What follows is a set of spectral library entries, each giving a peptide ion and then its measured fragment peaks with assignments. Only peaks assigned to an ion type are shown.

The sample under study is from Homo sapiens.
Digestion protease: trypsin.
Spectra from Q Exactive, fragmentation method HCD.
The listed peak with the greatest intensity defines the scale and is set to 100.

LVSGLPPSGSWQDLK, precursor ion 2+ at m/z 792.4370
* "129.104","39" (y1-18)
* "130.088","8" (y1-17)
* "147.114","23" (y1)
* "185.167","19" (a2)
* "213.163","16" (b2)
* "226.123","15" (int(VSG-18))
* "244.134","13" (int(VSG))
* "258.148","29" (int(SGL))
* "260.199","12" (y2)
* "339.207","7" (b4-18)
* "357.219","17" (b4)
* "470.304","8" (b5)
* "503.281","11" (y4)
* "557.787","48" (y10^2)
* "833.435","8" (y7)
* "920.467","7" (y8)
* "1017.518","17" (y9)
* "1096.551","7" (y10-18)
* "1097.540","10" (y10-17)
* "1114.570","100" (y10)
* "1371.707","8" (y13)
ID confidence: 99%

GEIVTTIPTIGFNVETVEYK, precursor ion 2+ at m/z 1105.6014
* "300.160","39" (b3)
* "399.227","25" (b4)
* "439.218","8" (y3)
* "482.261","8" (b5-18)
* "500.276","7" (b5)
* "583.319","27" (b6-18)
* "601.316","12" (b6)
* "639.347","11" (y5)
* "696.382","18" (b7-18)
* "714.394","8" (b7)
* "768.389","11" (y6)
* "867.444","8" (y7)
* "1128.551","9" (y9)
* "1185.595","26" (y10)
* "1496.760","100" (y13)
* "1609.860","12" (y14)
ID confidence: 99%